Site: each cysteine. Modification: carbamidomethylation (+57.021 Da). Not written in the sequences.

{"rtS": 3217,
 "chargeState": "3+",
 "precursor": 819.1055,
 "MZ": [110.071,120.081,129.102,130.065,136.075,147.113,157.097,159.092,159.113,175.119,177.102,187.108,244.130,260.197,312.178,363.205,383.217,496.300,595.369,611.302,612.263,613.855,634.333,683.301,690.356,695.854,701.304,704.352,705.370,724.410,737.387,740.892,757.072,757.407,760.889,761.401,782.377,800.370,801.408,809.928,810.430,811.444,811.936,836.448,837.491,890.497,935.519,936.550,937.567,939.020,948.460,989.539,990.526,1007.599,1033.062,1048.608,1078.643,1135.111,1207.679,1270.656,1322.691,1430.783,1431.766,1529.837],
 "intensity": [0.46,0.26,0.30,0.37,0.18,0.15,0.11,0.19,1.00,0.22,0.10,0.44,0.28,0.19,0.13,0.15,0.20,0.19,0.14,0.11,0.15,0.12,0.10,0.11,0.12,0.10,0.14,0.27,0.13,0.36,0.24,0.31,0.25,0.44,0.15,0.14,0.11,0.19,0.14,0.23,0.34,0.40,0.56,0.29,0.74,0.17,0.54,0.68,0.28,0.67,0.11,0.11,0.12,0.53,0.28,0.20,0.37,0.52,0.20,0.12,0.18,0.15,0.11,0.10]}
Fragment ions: a2 159.113; y17²⁺ 939.020; y8 935.519; y21²⁺ 1135.111; imm. H 110.071; b2 187.108; y21³⁺ iso1 757.407; b16²⁺ 810.430; y1-H2O 129.102; y7 836.448; b3 244.130; y19²⁺ 1033.062; b14²⁺ 704.352; imm. F 120.081; y21³⁺ 757.072; y6 737.387; y9 1048.608; y2 260.197; y16²⁺ 890.497; y1 147.113; b15²⁺ 760.889; y13 1430.783; b13 1270.656; b19²⁺ 990.526; internal-VG 157.097; y18²⁺ 989.539; y14 1529.837
Assignment: SVGFSTPHLVSASHIVVFNSELK - 99%
Modifications: none | Chemical formula: C112H175N29O33 | Calculated mass: 2454.2907 Da | Matched intensity: 49% | Bonds covered: 16 of 22 | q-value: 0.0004 | Observed mass: 2454.295 Da

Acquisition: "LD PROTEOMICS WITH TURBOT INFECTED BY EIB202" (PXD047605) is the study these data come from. The sample analysed here came from Scophthalmus maximus. Conditions of this sample: material: liver lipid droplets; time: 48 hours post-injection; treatment: PBS injection (control). The sample was digested using trypsin. Note that the data were acquired on Q Exactive HF with HCD fragmentation.